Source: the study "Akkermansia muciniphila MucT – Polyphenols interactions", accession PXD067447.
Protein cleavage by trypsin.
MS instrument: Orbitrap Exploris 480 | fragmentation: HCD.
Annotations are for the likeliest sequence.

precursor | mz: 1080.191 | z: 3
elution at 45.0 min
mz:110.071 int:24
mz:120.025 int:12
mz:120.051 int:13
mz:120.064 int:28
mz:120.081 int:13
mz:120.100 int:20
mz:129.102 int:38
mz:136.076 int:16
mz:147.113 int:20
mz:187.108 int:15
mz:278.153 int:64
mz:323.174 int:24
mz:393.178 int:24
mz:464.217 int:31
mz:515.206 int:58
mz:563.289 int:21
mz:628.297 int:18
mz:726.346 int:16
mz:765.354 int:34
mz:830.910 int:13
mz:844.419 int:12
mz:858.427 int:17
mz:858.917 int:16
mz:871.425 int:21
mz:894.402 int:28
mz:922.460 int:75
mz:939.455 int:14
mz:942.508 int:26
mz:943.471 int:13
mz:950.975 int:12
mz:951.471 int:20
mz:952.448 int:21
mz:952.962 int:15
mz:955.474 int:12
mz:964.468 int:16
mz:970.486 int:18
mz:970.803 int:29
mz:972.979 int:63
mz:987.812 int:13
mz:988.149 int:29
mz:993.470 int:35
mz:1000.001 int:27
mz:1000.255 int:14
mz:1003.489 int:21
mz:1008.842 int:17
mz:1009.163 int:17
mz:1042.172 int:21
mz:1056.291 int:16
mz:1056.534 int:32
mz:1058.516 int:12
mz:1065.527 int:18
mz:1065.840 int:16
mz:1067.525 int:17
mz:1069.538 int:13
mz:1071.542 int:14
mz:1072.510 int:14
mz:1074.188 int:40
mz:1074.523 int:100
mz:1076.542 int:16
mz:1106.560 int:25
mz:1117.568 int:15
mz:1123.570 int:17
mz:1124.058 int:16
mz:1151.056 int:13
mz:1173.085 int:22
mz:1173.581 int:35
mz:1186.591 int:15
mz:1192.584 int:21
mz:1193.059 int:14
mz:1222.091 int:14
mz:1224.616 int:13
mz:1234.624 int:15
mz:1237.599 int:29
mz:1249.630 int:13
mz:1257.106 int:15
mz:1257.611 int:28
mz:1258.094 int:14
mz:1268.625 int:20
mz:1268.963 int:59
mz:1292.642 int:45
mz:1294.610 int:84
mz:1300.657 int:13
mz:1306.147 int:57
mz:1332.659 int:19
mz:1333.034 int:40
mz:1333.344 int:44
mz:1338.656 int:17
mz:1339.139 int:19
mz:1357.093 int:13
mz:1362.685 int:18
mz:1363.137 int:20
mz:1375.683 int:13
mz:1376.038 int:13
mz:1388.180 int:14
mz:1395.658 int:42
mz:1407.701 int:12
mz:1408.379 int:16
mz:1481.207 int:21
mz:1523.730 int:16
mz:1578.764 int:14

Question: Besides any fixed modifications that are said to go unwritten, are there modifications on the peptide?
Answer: Nope.

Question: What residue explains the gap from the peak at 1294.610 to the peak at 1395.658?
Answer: Gap 101.048: threonine (T), residue mass 101.048.

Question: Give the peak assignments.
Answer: 147.113 y1+ +K, 278.153 y2+ +M, 393.178 y3+ +D, 464.217 y4+ +A, 563.289 y5+ +V, 726.346 y6+ +Y, 939.455 y9+ +AAA, 1294.610 y12+ +PEE, 1395.658 y13+ +T, 1523.730 y14+ +K, 830.910 y15++ +H, 952.448 y17++ +WG, 1123.570 y20++ +IQT, 1173.085 y21++ +V, 1237.599 y22++ +E, 1306.147 y23++ +H, 1362.685 y24++ +L, 970.486 y26+++ +NA, 515.206 b5+, 628.297 b6+ +L, 765.354 b7+ +H, 894.402 b8+ +E, 993.470 b9+ +V, 1106.560 b10+ +I, 1234.624 b11+ +Q, 1578.764 b14+ +TWG, 858.427 b15++ +H, 922.460 b16++ +K, 972.979 b17++ +T, 1257.106 b23++, 1338.656 b24++ +Y, 1388.180 b25++ +V, 1481.207 b27++ +AD, 129.102 y1-H2O+, 964.468 b17-NH3++, 187.108 a2+, 1074.188 precursor-H2O+++, 1074.523 precursor-NH3+++, 110.071 Imm-H, 136.076 Imm-Y, 1173.581 y21++ 13C, 1257.611 b23++ 13C

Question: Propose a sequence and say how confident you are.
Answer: DVDNALHEVIQTWGHKTPEEAAAYVADMK (prob. 99%)